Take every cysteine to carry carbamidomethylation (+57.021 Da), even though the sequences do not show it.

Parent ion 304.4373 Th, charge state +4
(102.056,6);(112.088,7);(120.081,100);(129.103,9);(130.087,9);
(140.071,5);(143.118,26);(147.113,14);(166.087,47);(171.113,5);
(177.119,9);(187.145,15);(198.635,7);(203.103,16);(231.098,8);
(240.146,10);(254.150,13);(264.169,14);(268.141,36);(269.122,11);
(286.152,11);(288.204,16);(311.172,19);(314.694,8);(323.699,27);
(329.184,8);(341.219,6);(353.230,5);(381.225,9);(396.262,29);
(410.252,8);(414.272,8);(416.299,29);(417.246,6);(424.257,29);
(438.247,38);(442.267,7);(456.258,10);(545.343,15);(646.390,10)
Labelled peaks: [(147.113, "y1 +K"), (416.299, "y3 +IR"), (545.343, "y4 +E"), (646.390, "y5 +T"), (323.699, "y5²⁺"), (286.152, "b2 +ER"), (456.258, "b4 +LG"), (129.103, "y1-H2O"), (130.087, "y1-NH3"), (264.169, "y4-H2O²⁺"), (314.694, "y5-H2O²⁺"), (268.141, "b2-H2O"), (269.122, "b2-NH3"), (381.225, "b3-H2O"), (438.247, "b4-H2O"), (102.056, "a1"), (112.088, "immonium R-NH3")]
Suggested sequence: ERLGLTEIRK
Estimated probability: 0.99
Modifications: none
Elemental formula: C52H95N17O16
Explained intensity: 39%
Bond coverage: 6 of 9
Protein: U4/U6 small nuclear ribonucleoprotein Prp31 (PRPF31, Q8WWY3)
Position in protein: 364-373
Neutral mass: 1213.720 Da

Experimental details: The sample derives from Homo sapiens. Recorded for this sample: material: colorectal tissue, microdissected cells (FFPE); clinical group: cancer. The proteins were cleaved with trypsin. Fragmentation was done with HCD.